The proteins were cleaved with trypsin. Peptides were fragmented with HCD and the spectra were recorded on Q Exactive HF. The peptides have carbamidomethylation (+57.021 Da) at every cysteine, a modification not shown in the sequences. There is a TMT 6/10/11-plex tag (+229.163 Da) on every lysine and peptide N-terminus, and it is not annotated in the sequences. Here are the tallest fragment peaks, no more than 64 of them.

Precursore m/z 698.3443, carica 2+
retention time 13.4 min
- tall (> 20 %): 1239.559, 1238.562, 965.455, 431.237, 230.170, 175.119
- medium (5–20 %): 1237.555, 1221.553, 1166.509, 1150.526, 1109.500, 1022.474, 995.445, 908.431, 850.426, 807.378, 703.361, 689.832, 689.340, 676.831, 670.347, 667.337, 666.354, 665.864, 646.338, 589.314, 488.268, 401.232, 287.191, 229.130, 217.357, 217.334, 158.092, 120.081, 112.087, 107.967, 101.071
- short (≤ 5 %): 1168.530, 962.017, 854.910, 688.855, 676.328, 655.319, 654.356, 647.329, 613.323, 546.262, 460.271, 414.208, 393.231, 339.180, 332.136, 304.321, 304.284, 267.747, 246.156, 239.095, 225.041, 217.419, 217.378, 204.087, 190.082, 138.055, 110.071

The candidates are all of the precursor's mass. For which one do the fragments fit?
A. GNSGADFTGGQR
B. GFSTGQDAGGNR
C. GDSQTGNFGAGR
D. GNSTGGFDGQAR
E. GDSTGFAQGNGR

D
Match counts for b and y ions: 8 for A, 4 for B, 4 for C, 19 for D and 5 for E.

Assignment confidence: secure, 99%
Peak assignments: immonium Q at 101.071, immonium R-NH3 at 112.087, immonium F at 120.081, y1-NH3 at 158.092, y1 at 175.119, y2-NH3 at 229.130, whole tag at 230.170, y2 at 246.156, b1 at 287.191, b2 at 401.232, y4-NH3 at 414.208, y4 at 431.237, a3 at 460.271, b3 at 488.268, y5 at 546.262, b4 at 589.314, b5 at 646.338, precursor-H2O++ at 689.340, precursor-NH3++ at 689.832, b6 at 703.361, y8 at 807.378, b7 at 850.426, y9 at 908.431, b8 at 965.455, y10 at 995.445, b9 at 1022.474, y11 at 1109.500, b10 at 1150.526, b11 at 1221.553